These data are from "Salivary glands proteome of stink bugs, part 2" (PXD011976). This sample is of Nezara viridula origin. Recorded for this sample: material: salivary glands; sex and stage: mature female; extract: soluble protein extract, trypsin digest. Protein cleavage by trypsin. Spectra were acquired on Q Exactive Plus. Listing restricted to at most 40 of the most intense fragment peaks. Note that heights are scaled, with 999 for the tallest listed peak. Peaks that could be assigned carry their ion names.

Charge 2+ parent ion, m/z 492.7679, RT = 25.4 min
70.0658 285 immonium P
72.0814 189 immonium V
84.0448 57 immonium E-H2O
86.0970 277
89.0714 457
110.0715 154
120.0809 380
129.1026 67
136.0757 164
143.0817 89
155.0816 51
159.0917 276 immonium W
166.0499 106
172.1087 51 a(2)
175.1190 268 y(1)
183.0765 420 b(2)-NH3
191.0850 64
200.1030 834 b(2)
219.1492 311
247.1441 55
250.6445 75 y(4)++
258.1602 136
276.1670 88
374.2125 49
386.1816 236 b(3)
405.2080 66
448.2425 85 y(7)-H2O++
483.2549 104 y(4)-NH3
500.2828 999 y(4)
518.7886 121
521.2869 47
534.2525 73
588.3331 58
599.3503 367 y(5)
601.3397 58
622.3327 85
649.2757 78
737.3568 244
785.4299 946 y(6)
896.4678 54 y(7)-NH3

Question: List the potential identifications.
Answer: {"AQWVPVER": "99%"}

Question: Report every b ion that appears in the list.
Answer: b2 and b3.

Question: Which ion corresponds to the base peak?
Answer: What appears at m/z 500.2828 is y(4), namely the last 4 residues (PVER), charge 1+.

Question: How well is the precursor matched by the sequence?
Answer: Theoretical m/z = 492.7667, thus error = +2.4 ppm.